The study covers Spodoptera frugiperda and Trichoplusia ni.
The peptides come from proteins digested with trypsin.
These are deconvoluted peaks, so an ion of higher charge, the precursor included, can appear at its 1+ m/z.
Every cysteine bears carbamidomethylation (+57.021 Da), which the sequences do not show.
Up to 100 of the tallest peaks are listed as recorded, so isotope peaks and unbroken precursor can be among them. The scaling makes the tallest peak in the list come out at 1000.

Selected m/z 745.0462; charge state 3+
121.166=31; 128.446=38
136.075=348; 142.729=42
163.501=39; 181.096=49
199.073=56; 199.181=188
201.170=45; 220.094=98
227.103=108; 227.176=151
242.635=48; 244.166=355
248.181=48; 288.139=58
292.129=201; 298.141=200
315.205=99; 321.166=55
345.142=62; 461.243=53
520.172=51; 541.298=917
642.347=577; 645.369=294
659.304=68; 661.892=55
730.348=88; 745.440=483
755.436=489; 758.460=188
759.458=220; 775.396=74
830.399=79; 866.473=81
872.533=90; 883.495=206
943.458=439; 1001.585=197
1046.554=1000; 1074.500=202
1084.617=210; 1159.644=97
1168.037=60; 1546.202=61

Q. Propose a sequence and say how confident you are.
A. {"LLMDEGAVNMIYQLTPEAPK": "confident"}

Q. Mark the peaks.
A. 136.075 = immonium Y, 199.181 = a2, 227.103 = internal PE, 227.176 = b2, 244.166 = y2, 292.129 = internal YQ, 298.141 = internal PEA, 315.205 = y3, 541.298 = y5, 642.347 = y6, 659.304 = b6, 730.348 = b7, 755.436 = y7, 866.473 = y8-NH3, 883.495 = y8, 943.458 = b9, 1046.554 = y9, 1074.500 = b10, 1159.644 = y10

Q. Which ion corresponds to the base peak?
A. m/z 1046.554 represents y9, namely the last 9 residues (YQLTPEAPK), charge 1+.